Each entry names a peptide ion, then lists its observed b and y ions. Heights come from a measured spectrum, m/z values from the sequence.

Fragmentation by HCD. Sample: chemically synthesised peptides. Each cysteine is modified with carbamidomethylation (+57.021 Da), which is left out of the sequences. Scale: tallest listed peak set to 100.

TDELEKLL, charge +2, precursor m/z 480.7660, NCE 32
pk 132.102 30 [y1]
pk 217.082 100 [b2]
pk 245.186 12 [y2]
pk 346.124 34 [b3]
pk 373.281 35 [y3]
pk 459.209 11 [b4]
pk 502.324 28 [y4]
pk 588.251 10 [b5]
pk 615.408 22 [y5]
pk 716.346 5 [b6]
pk 744.450 23 [y6]
pk 829.430 14 [b7]
pk 859.477 15 [y7]

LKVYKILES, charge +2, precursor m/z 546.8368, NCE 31
pk 106.050 11 [y1]
pk 235.092 14 [y2]
pk 242.186 72 [b2]
pk 341.255 34 [b3]
pk 348.177 6 [y3]
pk 373.252 2 [b6²⁺]
pk 429.794 2 [b7²⁺]
pk 461.261 5 [y4]
pk 490.295 73 [y8²⁺]
pk 494.315 13 [b8²⁺]
pk 504.318 53 [b4]
pk 589.356 21 [y5]
pk 632.413 9 [b5]
pk 745.497 13 [b6]
pk 752.419 52 [y6]
pk 851.487 100 [y7]
pk 858.581 13 [b7]
pk 979.582 7 [y8]
pk 987.624 5 [b8]

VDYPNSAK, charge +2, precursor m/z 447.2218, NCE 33
pk 147.113 7 [y1]
pk 215.103 25 [b2]
pk 218.150 5 [y2]
pk 258.642 5 [y5²⁺]
pk 305.182 17 [y3]
pk 340.174 3 [y6²⁺]
pk 419.225 11 [y4]
pk 516.278 100 [y5]
pk 679.341 46 [y6]
pk 794.368 34 [y7]

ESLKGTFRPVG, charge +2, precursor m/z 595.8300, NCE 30
pk 175.108 3 [y2]
pk 217.082 11 [b2]
pk 258.145 6 [b5²⁺]
pk 272.160 11 [y3]
pk 330.166 3 [b3]
pk 428.262 4 [y4]
pk 431.251 27 [y8²⁺]
pk 458.261 2 [b4]
pk 460.253 3 [b8²⁺]
pk 487.793 13 [y9²⁺]
pk 515.282 3 [b5]
pk 531.309 15 [y10²⁺]
pk 558.314 4 [b10²⁺]
pk 575.330 10 [y5]
pk 676.378 11 [y6]
pk 733.399 100 [y7]
pk 861.494 26 [y8]
pk 919.500 5 [b8]
pk 974.578 3 [y9]

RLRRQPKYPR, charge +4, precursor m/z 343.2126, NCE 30
pk 136.589 9 [y2²⁺]
pk 175.119 39 [y1]
pk 237.489 9 [b5³⁺]
pk 272.172 100 [y2]
pk 291.701 13 [b4²⁺]
pk 312.539 17 [b7³⁺]
pk 366.893 9 [b8³⁺]
pk 404.257 26 [b6²⁺]
pk 405.247 22 [y9³⁺]
pk 435.235 48 [y3]
pk 563.330 9 [y4]
pk 660.383 17 [y5]

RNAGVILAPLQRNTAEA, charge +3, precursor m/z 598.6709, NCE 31
pk 219.098 6 [y2]
pk 290.135 1 [y3]
pk 306.185 14 [b6²⁺]
pk 362.727 28 [b7²⁺]
pk 398.245 9 [b8²⁺]
pk 399.210 3 [b4]
pk 498.278 37 [b5]
pk 500.265 39 [y9²⁺]
pk 535.783 4 [y10²⁺]
pk 611.362 100 [b6]
pk 645.394 4 [b12²⁺]
pk 661.326 7 [y6]
pk 702.415 4 [b13²⁺]
pk 724.446 51 [b7]
pk 752.939 14 [b14²⁺]
pk 788.458 37 [b15²⁺]
pk 789.385 12 [y7]
pk 795.484 60 [b8]
pk 852.979 15 [b16²⁺]
pk 902.469 8 [y8]
pk 999.522 74 [y9]
pk 1070.559 11 [y10]
pk 1183.643 2 [y11]

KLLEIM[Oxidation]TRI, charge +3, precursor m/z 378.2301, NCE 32
pk 132.102 10 [y1]
pk 242.186 13 [b2]
pk 268.647 2 [y4²⁺]
pk 288.203 40 [y2]
pk 325.189 2 [y5²⁺]
pk 355.270 29 [b3]
pk 389.251 100 [y3]
pk 484.313 39 [b4]
pk 536.286 77 [y4]
pk 597.397 15 [b5]
pk 649.370 3 [y5]
pk 778.413 2 [y6]

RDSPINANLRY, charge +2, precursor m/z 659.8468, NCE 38
pk 182.081 15 [y1]
pk 272.135 80 [b2]
pk 285.156 5 [b5²⁺]
pk 338.182 15 [y2]
pk 342.177 10 [b6²⁺]
pk 359.167 40 [b3]
pk 377.696 10 [b7²⁺]
pk 451.266 10 [y3]
pk 491.259 5 [b9²⁺]
pk 524.283 15 [y9²⁺]
pk 565.309 10 [y4]
pk 569.304 100 [b5]
pk 636.346 25 [y5]
pk 683.347 55 [b6]
pk 750.389 35 [y6]
pk 754.384 40 [b7]
pk 863.473 15 [y7]
pk 868.427 75 [b8]
pk 960.526 55 [y8]
pk 981.511 25 [b9]
pk 1047.558 70 [y9]
pk 1162.585 25 [y10]